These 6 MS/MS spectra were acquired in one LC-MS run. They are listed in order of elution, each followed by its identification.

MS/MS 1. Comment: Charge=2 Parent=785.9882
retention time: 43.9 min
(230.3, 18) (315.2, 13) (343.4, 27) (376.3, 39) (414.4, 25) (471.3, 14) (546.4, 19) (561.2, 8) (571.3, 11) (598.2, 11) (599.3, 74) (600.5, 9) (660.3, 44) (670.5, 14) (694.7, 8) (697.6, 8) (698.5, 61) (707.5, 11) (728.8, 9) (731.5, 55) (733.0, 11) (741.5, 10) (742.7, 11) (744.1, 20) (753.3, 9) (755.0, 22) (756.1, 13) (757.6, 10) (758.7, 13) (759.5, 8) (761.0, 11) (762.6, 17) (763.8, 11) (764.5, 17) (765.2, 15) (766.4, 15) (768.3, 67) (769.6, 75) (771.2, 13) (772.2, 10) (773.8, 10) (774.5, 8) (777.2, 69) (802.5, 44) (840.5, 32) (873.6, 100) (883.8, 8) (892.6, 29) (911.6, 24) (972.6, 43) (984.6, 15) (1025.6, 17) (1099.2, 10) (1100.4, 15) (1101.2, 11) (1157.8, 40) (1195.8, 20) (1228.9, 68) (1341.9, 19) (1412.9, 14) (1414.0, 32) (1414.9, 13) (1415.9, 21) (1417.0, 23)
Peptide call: [+229.1629]-IAGQVAAANK[+42.0106]K[+229.1629] [confident, 99%]
Annotated peaks: 376.3 y1 +K[+229.1629], 546.4 y2 +K[+42.0106], 731.5 y4 +AN, 802.5 y5 +A, 873.6 y6 +A, 972.6 y7 +V, 1157.8 y9 +GQ, 1228.9 y10 +A, 343.4 b1 +[+229.1629]-I, 414.4 b2 +A, 471.3 b3 +G, 599.3 b4 +Q, 698.5 b5 +V, 769.6 b6 +A, 840.5 b7 +A, 911.6 b8 +A, 1025.6 b9 +N, 1195.8 b10 +K[+42.0106], 315.2 a1, 670.5 a5, 741.5 a6, 777.2 p-H2O++

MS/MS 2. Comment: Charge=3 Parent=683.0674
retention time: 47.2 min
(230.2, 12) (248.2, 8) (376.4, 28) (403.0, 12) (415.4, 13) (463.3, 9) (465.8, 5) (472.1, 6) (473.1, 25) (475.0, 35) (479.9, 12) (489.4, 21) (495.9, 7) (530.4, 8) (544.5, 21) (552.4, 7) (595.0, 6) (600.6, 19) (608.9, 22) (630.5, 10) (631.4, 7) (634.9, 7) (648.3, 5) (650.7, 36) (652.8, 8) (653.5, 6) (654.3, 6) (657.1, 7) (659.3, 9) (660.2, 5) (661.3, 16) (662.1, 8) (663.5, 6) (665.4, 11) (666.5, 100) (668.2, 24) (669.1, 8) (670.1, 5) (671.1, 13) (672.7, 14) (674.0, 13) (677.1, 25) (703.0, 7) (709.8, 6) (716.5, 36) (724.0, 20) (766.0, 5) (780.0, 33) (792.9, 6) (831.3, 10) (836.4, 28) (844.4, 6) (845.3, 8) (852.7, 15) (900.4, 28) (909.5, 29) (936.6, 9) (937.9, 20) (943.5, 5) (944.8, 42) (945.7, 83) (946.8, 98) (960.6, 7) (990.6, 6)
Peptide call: [+229.1629]-K[+229.1629]LEEEEDGK[+42.0106]LK[+229.1629] [confident, 99%]
Annotated peaks: 376.4 y1 +K[+229.1629], 489.4 y2 +L, 659.3 y3 +K[+42.0106], 716.5 y4 +G, 960.6 y6 +ED, 415.4 b3++ +[+229.1629]-K[+229.1629]LE, 479.9 b4++ +E, 544.5 b5++ +E, 608.9 b6++ +E, 666.5 b7++ +D, 780.0 b9++ +GK[+42.0106], 836.4 b10++ +L, 677.1 p-H2O+++

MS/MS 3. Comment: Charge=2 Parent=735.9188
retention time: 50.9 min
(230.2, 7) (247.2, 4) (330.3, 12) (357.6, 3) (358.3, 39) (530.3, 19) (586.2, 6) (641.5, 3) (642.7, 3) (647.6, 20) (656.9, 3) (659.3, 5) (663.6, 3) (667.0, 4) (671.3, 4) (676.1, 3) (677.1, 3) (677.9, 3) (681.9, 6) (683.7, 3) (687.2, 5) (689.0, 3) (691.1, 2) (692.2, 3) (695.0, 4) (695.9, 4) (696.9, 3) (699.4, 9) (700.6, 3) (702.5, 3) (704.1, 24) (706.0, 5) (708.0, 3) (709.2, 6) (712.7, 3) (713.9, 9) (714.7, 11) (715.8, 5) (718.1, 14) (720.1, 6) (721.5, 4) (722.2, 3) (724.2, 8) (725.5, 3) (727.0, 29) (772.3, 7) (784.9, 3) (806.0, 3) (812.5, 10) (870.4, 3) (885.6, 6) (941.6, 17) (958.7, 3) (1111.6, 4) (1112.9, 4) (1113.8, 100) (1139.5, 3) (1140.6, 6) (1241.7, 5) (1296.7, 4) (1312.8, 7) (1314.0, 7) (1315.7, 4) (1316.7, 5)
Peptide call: [+229.1629]-QPMILEK[+42.0106]GQR [confident, 99%]
Annotated peaks: 530.3 y4, 659.3 y5 +E, 772.3 y6 +L, 885.6 y7 +I, 1113.8 y9 +PM, 358.3 b1 +[+229.1629]-Q, 586.2 b3 +PM, 699.4 b4 +I, 812.5 b5 +L, 941.6 b6 +E, 1111.6 b7 +K[+42.0106], 1296.7 b9 +GQ, 671.3 a4, 330.3 a1 or y5++, 727.0 p-H2O++

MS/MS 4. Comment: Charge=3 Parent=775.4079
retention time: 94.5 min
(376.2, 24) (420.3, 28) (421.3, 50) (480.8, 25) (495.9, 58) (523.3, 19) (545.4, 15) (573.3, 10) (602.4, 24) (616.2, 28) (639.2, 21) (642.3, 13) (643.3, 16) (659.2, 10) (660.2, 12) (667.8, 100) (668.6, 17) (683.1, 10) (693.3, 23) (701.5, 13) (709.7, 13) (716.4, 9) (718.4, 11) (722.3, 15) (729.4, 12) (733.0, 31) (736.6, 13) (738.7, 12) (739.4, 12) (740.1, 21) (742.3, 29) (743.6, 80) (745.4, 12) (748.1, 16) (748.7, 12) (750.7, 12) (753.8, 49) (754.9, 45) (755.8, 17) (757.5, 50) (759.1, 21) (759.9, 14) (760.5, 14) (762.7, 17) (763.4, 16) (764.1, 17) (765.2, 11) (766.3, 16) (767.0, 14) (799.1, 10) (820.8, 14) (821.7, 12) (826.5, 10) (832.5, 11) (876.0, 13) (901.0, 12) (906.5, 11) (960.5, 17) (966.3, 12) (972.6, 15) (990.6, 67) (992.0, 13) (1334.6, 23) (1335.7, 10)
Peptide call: [+229.1629]-AC[+57.0215]LDTAVENMPSLK[+42.0106]M[+15.9949]K[+229.1629] [probable, 90%]
Annotated peaks: 376.2 y1 +K[+229.1629], 523.3 y2 +M[+15.9949], 693.3 y3 +K[+42.0106], 990.6 y6 +PSL, 495.9 y6++, 683.1 y9++ +ENM, 876.0 y13++, 960.5 b7, 545.4 b8++ +E, 602.4 b9++ +N, 1334.6 b10 +M, 667.8 b10++, 716.4 b11++ +P, 972.6 y6-H2O, 1335.7 b10 isotope

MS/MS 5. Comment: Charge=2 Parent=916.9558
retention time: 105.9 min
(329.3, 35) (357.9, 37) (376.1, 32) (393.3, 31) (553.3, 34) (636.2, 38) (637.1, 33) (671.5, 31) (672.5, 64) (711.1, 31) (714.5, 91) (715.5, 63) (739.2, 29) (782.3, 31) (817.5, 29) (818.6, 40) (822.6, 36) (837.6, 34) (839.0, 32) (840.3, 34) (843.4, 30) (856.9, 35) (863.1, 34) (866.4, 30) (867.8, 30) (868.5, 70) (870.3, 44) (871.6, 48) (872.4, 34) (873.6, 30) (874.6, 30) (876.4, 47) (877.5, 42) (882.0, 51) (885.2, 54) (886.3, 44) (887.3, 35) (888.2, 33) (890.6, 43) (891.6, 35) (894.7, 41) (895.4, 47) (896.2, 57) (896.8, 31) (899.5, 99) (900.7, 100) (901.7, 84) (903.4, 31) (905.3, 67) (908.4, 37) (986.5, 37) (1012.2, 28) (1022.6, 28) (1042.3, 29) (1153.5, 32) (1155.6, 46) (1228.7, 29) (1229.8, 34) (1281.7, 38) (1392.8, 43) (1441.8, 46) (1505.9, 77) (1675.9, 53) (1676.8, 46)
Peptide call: [+229.1629]-YC[+57.0215]WMSTGLYIPGR [probable, 90%]
Annotated peaks: 329.3 y3 +PGR, 876.4 y8, 393.3 b1 +[+229.1629]-Y, 553.3 b2 +C[+57.0215], 739.2 b3 +W, 870.3 b4 +M, 1228.7 b8

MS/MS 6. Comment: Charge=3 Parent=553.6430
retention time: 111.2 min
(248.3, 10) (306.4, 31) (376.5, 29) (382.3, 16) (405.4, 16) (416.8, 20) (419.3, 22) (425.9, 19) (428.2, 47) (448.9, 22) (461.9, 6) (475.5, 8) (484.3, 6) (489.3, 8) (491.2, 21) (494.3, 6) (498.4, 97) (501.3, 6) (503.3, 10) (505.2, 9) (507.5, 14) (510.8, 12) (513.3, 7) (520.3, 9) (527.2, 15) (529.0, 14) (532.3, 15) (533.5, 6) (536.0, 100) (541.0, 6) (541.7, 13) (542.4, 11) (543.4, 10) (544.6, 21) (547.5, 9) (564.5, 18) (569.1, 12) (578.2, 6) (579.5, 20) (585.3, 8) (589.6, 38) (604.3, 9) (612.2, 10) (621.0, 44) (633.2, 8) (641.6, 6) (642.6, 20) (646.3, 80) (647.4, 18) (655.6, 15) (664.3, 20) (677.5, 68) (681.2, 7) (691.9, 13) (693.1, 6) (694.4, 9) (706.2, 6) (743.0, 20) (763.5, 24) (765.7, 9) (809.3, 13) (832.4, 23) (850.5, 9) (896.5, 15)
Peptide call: [+229.1629]-LSAYVSYGGLLMR [confident, 99%]
Annotated peaks: 306.4 y2 +MR, 419.3 y3 +L, 532.3 y4 +L, 589.6 y5 +G, 646.3 y6 +G, 809.3 y7 +Y, 405.4 y7++, 896.5 y8 +S, 448.9 y8++, 498.4 y9++ +V, 501.3 b3 +[+229.1629]-LSA, 664.3 b4 +Y, 763.5 b5 +V, 850.5 b6 +S, 425.9 b6++, 507.5 b7++ +Y, 536.0 b8++ +G, 564.5 b9++ +G, 621.0 b10++ +L, 677.5 b11++ +L, 743.0 b12++ +M, 533.5 y4 isotope, 647.4 y6 isotope

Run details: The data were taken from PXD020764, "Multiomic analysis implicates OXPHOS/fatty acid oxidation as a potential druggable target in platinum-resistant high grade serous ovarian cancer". Organism of origin: Homo sapiens. Paired high grade serous ovarian cancer cell lines taken from three patients before and after acquiring platinum resistance were treated with carboplatin (8 and 24 hours) or vehicle, in biological triplicate, and profiled by multiomics to find pathways linked to resistance. These runs are the acetylome of the cell lines, multiplexed as six TMT-10plex groups, each with a pooled bridge channel. Digestion of the proteins employed trypsin. The peptide ions were fragmented by CID; the mass spectrometer was Orbitrap Fusion. Fragment m/z values are accurate only to about 0.5.